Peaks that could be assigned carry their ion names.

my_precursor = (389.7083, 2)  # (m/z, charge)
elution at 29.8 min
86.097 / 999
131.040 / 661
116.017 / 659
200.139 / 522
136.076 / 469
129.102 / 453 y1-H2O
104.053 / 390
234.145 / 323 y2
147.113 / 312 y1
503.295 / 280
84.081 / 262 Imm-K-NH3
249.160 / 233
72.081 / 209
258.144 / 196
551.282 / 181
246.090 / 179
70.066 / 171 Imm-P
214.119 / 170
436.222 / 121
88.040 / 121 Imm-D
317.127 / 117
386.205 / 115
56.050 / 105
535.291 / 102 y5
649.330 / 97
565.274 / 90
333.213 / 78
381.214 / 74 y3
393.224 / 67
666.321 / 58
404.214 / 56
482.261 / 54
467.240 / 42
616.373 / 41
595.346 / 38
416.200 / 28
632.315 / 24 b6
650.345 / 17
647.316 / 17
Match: KDPGFSK
Reliability: likely

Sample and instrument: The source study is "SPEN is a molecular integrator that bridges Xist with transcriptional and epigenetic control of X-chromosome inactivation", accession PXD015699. The sample originates from Mus musculus. Conditions of this sample: material: nuclear extract; extract: GFP-trap immunoprecipitate. Enzyme: trypsin. Spectra were acquired by HCD fragmentation; the instrument was Q Exactive HF-X.